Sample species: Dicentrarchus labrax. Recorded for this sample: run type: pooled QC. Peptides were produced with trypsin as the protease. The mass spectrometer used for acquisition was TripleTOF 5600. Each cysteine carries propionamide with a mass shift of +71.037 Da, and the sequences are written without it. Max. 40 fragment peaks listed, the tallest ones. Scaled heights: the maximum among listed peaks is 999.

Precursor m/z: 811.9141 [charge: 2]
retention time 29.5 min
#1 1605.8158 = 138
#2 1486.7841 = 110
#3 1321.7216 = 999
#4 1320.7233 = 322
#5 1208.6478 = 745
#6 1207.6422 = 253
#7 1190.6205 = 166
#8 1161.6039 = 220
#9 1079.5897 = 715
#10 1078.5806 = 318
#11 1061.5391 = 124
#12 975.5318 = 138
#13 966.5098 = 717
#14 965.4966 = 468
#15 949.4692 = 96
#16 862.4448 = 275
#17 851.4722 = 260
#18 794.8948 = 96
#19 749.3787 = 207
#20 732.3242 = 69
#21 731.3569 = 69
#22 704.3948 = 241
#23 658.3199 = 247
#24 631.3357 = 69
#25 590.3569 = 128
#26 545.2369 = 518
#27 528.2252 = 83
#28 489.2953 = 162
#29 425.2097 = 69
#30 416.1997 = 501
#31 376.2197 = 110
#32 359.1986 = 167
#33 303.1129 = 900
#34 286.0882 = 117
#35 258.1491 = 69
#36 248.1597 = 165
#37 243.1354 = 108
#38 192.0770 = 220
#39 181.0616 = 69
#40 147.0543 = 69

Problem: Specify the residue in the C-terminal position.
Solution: Lysine, K.

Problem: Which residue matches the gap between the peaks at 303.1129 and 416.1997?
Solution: A gap of 113.0868 fits leucine or isoleucine (L/I), residue mass 113.0841.

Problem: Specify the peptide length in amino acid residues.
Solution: Length: 13 residues.

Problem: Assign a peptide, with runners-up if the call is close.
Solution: CQLEINFNTLQTK (99%)

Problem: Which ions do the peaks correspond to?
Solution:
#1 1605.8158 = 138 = unknown
#2 1486.7841 = 110 = unknown
#3 1321.7216 = 999 = unknown
#4 1320.7233 = 322 = y11
#5 1208.6478 = 745 = unknown
#6 1207.6422 = 253 = y10
#7 1190.6205 = 166 = y10-NH3
#8 1161.6039 = 220 = unknown
#9 1079.5897 = 715 = unknown
#10 1078.5806 = 318 = y9
#11 1061.5391 = 124 = unknown
#12 975.5318 = 138 = unknown
#13 966.5098 = 717 = unknown
#14 965.4966 = 468 = y8
#15 949.4692 = 96 = unknown
#16 862.4448 = 275 = unknown
#17 851.4722 = 260 = y7
#18 794.8948 = 96 = unknown
#19 749.3787 = 207 = unknown
#20 732.3242 = 69 = unknown
#21 731.3569 = 69 = unknown
#22 704.3948 = 241 = y6
#23 658.3199 = 247 = b5
#24 631.3357 = 69 = unknown
#25 590.3569 = 128 = y5
#26 545.2369 = 518 = b4
#27 528.2252 = 83 = unknown
#28 489.2953 = 162 = y4
#29 425.2097 = 69 = unknown
#30 416.1997 = 501 = b3
#31 376.2197 = 110 = y3
#32 359.1986 = 167 = y3-NH3
#33 303.1129 = 900 = b2
#34 286.0882 = 117 = b2-NH3
#35 258.1491 = 69 = unknown
#36 248.1597 = 165 = y2
#37 243.1354 = 108 = int. LE
#38 192.0770 = 220 = unknown
#39 181.0616 = 69 = unknown
#40 147.0543 = 69 = unknown